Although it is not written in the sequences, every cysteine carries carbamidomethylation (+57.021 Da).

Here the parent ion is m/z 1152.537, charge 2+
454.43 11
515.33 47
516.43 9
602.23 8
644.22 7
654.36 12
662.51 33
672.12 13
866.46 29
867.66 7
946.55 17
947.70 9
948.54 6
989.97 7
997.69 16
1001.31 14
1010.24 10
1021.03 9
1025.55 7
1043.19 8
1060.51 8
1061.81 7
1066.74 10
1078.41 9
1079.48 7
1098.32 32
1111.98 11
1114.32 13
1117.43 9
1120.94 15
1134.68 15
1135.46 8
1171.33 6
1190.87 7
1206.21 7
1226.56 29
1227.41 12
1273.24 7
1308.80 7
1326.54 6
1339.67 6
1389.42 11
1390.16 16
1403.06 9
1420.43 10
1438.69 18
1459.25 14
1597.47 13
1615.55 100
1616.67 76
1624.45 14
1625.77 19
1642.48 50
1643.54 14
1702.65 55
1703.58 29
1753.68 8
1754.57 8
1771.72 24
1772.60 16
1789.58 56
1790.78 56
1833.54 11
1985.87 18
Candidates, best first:
1. ATIANMSPEYGATMGFFPVDGK (prob. 0.99)
Mods: none; Molecular formula: C103H154N24O32S2; Theoretical neutral mass: 2303.0602 Da; Bond coverage: 13 of 21; Residues whose order the peaks leave open: A1-T2, A4-N5, P8-E9, G11-A12, G15-F16, P18-V19, D20-K22
Annotated peaks:
| m/z | ion |
|---|---|
| 515.33 | y5 |
| 516.43 | y5 iso1 |
| 602.23 | b6 |
| 644.22 | y6-H2O |
| 662.51 | y6 |
| 672.12 | b7-NH3 |
| 866.46 | y8 |
| 867.66 | y8 iso1 |
| 997.69 | y9 |
| 1010.24 | y19²⁺ |
| 1060.51 | b10-H2O |
| 1066.74 | y20²⁺ |
| 1078.41 | b10 |
| 1079.48 | b10 iso1 |
| 1098.32 | y10 |
| 1117.43 | b11-H2O |
| 1226.56 | y12 |
| 1227.41 | y12 iso1 |
| 1389.42 | y13 |
| 1438.69 | b14 |
| 1615.55 | y15 |
| 1616.67 | y15 iso1 |
| 1625.77 | b16-NH3 |
| 1642.48 | b16 |
| 1643.54 | b16 iso1 |
| 1702.65 | y16 |
| 1703.58 | y16 iso1 |
| 1771.72 | b17-H2O |
| 1772.60 | b17-H2O iso1 |
| 1789.58 | b17 |
| 1790.78 | b17 iso1 |
| 1833.54 | y17 |
| 1985.87 | b19 |

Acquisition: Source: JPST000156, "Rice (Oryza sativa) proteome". The sample was prepared from Oryza sativa. Experimental condition: material: undifferentiated cultured cells; extract: tryptic digest. The protein sample was treated with trypsin for digestion. The measurements were made on LTQ Orbitrap. MS2 resolution: low (0.5 m/z tolerance).